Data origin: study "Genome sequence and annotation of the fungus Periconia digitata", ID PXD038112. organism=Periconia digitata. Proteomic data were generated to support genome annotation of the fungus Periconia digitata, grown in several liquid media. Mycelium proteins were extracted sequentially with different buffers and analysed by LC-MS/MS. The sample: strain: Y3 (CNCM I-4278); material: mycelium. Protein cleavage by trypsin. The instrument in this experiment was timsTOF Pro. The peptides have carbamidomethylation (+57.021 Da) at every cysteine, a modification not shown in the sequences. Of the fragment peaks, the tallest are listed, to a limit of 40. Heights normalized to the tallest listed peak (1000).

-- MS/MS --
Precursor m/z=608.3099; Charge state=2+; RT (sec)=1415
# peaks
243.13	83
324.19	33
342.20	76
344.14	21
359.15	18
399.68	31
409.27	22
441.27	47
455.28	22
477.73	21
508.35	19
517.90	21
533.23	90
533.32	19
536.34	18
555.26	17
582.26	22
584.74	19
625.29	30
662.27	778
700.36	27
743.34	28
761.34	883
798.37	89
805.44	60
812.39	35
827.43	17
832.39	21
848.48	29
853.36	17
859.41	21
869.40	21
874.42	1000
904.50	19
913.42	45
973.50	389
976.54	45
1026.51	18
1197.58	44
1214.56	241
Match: ELVLVEDNER (confidence 99%)
Theoretical neutral mass: 1214.6143 Da
Explained intensity: 78%
Bonds covered: 5 of 9
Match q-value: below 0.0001
Protein match: tRNA-dihydrouridine(47) synthase [NAD(P)(+)] (PDIGIT_LOCUS12860, A0A9W4XYH1)
Protein's organism: Periconia digitata
Measured neutral mass: 1214.605 Da
Residues the ladder does not order: E1-L2, D7-R10
What each peak is: y(4) = 533.23 | y(5) = 662.27 | y(6) = 761.34 | y(7) = 874.42 | y(8) = 973.50 | b(2) = 243.13 | b(3) = 342.20 | b(4) = 455.28 | y(6)-H2O = 743.34 | b(3)-H2O = 324.19 | b(5)-H2O = 536.34 | int. VED = 344.14 | int. VLVE = 441.27